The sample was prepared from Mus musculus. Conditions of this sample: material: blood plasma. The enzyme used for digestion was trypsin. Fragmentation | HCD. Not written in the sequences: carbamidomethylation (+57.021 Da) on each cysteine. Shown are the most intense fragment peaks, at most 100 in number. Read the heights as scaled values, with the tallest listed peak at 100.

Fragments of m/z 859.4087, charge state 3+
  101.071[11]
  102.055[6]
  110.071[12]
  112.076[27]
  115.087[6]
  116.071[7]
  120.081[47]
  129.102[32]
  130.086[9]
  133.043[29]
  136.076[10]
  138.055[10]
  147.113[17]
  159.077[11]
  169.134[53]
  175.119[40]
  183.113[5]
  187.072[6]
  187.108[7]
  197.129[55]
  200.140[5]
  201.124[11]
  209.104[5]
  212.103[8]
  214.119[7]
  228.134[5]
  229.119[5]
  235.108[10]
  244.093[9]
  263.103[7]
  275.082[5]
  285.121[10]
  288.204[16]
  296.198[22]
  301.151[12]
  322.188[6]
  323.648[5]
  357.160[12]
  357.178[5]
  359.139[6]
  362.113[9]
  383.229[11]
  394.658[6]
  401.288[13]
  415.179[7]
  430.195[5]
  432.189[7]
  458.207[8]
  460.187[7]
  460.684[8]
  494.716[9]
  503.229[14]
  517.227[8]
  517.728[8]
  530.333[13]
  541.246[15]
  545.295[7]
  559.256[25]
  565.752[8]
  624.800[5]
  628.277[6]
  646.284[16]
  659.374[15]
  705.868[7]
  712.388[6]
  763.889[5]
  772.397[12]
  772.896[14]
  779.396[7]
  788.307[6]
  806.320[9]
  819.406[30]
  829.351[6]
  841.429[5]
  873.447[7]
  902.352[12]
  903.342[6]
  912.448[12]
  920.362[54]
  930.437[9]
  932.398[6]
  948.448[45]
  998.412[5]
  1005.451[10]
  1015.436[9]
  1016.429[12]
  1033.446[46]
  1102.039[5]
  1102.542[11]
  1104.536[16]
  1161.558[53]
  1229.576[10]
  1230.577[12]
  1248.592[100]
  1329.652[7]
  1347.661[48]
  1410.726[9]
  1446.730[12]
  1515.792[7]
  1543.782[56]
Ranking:
1. TPCTVSCNIPVVSGK(+27.99)ECEEIIR	highly likely
Intensity explained: 69%
Cleavages seen: 19 of 21
Protein: Fibrinogen beta chain (Fgb, Q8K0E8)
Position in protein: 215-236
Species: Mus musculus
Neutral mass: 2575.204 Da
Residues the ladder does not order: T1-C3
Labelled peaks: y10+ 1248.592, y13+ 1543.782, int PV 197.129, b8+ 920.362, int PV-CO 169.134, y9+ 1161.558, y11+ 1347.661, b9+ 1033.446, y7+ 948.448, y1+ 175.119, y6+ 819.406, C(cam) immonium 133.043, b5+ 559.256, int PVV 296.198, y2+ 288.204, y8+ 1104.536, b6+ 646.284, y5+ 659.374, b5-H2O+ 541.246, y13++ iso1 772.896, y3+ 401.288, y4+ 530.333, y13++ 772.397, y12+ 1446.730, b8-H2O+ 902.352, y10-H2O+ 1230.577, int SGK(+27.99) 301.151, b9-NH3+ 1016.429, int PVVS 383.229, int TV 201.124, a9+ 1005.451, b11+ 1229.576, y7-H2O+ 930.437, b9-H2O+ 1015.436, b7+ 806.320, int SCN 362.113, int PCTV 458.207, int GK(+27.99) 214.119, b4+ 460.187, int VS 187.108, a4+ 432.189, y11-H2O+ 1329.652, E immonium 102.055, b8-NH3+ 903.342, b7-H2O+ 788.307, b6-H2O+ 628.277, b3+ 359.139, int NI-CO 200.140, y13-NH3++ 763.889, int TV-H2O 183.113, int SGK(+27.99)E 430.195, int NI 228.134, y10++ 624.800, int CN 275.082